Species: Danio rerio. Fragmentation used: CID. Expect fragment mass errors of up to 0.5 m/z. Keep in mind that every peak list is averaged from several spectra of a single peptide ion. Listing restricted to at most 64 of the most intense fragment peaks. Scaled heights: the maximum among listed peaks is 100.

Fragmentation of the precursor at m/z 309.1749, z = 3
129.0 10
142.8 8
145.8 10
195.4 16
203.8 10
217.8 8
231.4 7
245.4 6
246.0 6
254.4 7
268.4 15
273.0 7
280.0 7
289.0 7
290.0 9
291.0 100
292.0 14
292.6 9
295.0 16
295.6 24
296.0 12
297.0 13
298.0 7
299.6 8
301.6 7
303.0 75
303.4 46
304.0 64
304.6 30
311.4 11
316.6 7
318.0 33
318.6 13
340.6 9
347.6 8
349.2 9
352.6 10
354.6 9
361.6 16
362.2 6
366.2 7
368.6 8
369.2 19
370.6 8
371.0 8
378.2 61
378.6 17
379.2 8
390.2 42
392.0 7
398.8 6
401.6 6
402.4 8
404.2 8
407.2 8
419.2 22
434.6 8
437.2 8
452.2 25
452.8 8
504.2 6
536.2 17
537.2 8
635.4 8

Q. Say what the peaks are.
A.
ion	m/z
y(3) +SGK	291.0
y(7)(2+)	378.2
y(8)(2+) +I	434.6
b(4)	407.2
b(5) +E	536.2
b(5)(2+)	268.4
b(6) +V	635.4
b(6)(2+)	318.0
b(7)(2+) +S	361.6
y(1)-H2O	129.0
a(3)	280.0
y(4) or b(8)(2+)	390.2
parent-H2O(3+)	303.0
b(5) 13C	537.2

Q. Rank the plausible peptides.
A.
- GIHVEVSGK 0.98

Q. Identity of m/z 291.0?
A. For m/z 291.0, the assignment is y(3): the last 3 residues (SGK), charge 1+.